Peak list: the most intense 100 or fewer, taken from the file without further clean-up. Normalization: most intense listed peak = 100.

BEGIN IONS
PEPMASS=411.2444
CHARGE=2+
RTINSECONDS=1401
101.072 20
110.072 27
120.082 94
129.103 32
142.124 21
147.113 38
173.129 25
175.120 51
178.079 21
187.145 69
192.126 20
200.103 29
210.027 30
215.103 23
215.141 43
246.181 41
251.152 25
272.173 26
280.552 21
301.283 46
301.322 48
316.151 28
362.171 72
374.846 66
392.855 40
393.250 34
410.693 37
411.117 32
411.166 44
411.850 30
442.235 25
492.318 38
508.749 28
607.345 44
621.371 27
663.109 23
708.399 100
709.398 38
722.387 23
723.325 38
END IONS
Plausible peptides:
1. ITDVFVK (0.99)
Formula: C39H64N8O11 | Calculated monoisotopic mass: 820.4695 Da | Intensity explained: 44% | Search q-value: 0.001 | Protein: Protein NDNF (NDNF, Q8TB73) | Residues: 350-356 | Observed mass: 820.474 Da | Stretches of unproven order: none
Annotation:
708.399  y6
120.082  Imm-F
362.171  int. DVF
187.145  a2
607.345  y5
215.141  b2
246.181  y2
709.398  y6 13C
147.113  y1
492.318  y4
393.250  y3
129.103  y1-H2O
316.151  int. TDV

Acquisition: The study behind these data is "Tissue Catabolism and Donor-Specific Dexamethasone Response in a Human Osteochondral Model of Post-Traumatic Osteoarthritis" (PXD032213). The sample was taken from Homo sapiens. Sample details: material: explant culture medium; clinical group: normal (Collins grade 0-1); treatment: no treatment; time: pooled medium days 3-21; medium: low-glucose phenol red-free DMEM. The enzyme used for digestion was trypsin. For these measurements the instrument was Q Exactive HF-X and fragmentation was done by HCD.